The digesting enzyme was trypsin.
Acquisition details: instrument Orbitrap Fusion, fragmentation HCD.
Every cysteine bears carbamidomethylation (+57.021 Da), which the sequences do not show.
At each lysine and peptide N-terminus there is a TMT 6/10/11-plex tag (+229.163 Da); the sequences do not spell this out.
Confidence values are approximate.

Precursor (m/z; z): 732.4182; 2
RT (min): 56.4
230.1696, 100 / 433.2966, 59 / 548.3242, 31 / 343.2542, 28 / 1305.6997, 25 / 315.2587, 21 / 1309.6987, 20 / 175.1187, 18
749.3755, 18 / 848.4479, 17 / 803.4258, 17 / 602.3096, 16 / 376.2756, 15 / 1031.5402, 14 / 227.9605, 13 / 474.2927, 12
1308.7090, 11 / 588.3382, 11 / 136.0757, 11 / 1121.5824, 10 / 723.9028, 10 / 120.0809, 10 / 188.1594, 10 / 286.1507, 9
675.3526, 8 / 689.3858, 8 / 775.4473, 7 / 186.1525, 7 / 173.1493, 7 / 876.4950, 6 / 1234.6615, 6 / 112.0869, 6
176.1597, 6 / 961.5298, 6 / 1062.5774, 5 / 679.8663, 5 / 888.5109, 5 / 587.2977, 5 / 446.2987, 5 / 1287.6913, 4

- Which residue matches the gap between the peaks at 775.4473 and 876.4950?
  Taking the difference yields 101.0477, in agreement with threonine (T), residue mass 101.0477.

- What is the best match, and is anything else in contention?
  1. IMNTNIDGK (prob. 0.99)

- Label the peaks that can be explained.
  - tag ion, 230.1696
- y2, 433.2966
- y3, 548.3242
- b1, 343.2542
- a1, 315.2587
- b5, 803.4258
- y1, 376.2756
- b7, 1031.5402
- b2, 474.2927
- b3, 588.3382
- y8, 1121.5824
- prec-NH3++, 723.9028
- b4, 689.3858
- y5, 775.4473
- y6, 876.4950
- a2, 446.2987

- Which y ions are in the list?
  y1, y2, y3, y5, y6 and y8.

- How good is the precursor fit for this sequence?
  The error is -0.1 ppm, given a calculated m/z of 732.4182.

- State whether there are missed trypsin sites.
  Missed cleavages: none.